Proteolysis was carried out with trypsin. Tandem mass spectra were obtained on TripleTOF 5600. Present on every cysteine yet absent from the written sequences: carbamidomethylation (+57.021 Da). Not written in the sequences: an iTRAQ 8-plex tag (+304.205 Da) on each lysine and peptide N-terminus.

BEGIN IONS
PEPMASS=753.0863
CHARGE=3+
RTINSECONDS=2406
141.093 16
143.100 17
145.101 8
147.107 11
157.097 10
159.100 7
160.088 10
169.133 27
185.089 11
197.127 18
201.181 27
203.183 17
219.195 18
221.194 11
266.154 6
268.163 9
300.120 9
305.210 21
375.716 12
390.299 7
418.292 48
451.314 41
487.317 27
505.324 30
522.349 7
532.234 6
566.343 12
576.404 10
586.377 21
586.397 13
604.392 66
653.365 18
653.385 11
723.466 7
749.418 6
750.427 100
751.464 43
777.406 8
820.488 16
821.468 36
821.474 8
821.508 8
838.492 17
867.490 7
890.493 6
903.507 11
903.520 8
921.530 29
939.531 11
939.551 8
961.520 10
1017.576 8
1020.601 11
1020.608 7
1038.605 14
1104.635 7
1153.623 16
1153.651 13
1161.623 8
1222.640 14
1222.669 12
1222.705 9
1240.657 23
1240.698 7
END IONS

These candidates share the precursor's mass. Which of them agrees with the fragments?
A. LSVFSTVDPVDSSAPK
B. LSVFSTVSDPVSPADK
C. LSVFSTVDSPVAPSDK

Candidate C, LSVFSTVDSPVAPSDK. A count of matched b and y ions gives 10 for A, 12 for B and 17 for C.

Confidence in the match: secure, 99%
Fragment assignments:
157.10 SP-CO internal
169.13 PV-CO internal
185.09 SP internal
197.13 PV internal
268.16 PVA internal
300.12 DSP internal
305.21 intact tag
375.72 y4^2
390.30 a1
418.29 b1
451.31 y1
487.32 b2-H2O
505.32 b2
566.34 y2
576.40 a3
586.38 b3-H2O
604.39 b3
653.39 y3
723.47 a4
750.43 y4
751.46 b4
820.49 b5-H2O
821.47 y5
838.49 b5
903.51 y6-NH3
921.53 b6-H2O
939.55 b6
1017.58 y7
1020.60 b7-H2O
1038.61 b7
1104.64 y8
1153.65 b8
1222.67 b9-H2O
1240.66 b9